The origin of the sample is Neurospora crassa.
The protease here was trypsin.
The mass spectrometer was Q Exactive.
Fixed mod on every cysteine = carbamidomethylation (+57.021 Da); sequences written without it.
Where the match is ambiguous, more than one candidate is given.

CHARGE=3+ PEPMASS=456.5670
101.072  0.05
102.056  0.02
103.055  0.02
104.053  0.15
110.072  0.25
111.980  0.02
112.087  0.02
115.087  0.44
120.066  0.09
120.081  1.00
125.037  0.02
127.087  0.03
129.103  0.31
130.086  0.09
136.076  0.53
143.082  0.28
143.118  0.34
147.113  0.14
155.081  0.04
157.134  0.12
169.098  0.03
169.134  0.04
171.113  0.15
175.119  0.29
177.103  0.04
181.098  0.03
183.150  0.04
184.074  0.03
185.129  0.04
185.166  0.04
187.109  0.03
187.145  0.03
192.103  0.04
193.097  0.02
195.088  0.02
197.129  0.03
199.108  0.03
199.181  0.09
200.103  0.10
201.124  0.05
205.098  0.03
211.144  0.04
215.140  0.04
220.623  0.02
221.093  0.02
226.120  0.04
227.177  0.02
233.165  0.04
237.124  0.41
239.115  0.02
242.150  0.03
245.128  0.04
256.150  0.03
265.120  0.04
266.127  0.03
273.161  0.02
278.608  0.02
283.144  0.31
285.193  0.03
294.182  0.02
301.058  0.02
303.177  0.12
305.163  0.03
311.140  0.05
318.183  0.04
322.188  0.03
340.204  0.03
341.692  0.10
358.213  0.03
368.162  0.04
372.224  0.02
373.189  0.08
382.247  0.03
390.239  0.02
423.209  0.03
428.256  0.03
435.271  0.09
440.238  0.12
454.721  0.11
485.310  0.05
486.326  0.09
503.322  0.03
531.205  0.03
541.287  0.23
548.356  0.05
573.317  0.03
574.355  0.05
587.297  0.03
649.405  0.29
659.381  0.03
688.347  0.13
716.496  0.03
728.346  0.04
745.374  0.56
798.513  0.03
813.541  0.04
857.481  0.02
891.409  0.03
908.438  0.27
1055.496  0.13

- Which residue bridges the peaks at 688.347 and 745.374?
  Peak-to-peak difference 57.027; matches glycine (G), residue mass 57.021.

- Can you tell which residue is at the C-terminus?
  R, that is, arginine.

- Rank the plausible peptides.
  AAGIFYGFTHQR
Probability correct: 99%

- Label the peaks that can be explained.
  101.072 = Imm-Q; 110.072 = Imm-H; 112.087 = Imm-R-NH3; 115.087 = a2; 120.081 = Imm-F; 136.076 = Imm-Y; 143.082 = b2; 143.118 = internal GI-CO; 171.113 = internal GI; 175.119 = y1; 177.103 = internal GF-CO; 193.097 = internal YG-CO; 200.103 = b3; 205.098 = internal GF; 220.623 = y3 2+; 221.093 = internal YG; 239.115 = internal TH; 242.150 = internal AGI; 266.127 = internal HQ; 283.144 = internal FY-CO; 303.177 = y2; 311.140 = internal FY; 318.183 = internal GIF; 368.162 = internal FYG; 373.189 = y6 2+; 423.209 = y3-NH3; 440.238 = y3; 454.721 = y7 2+; 541.287 = y4; 688.347 = y5; 728.346 = y6-NH3; 745.374 = y6; 891.409 = y7-NH3; 908.438 = y7; 1055.496 = y8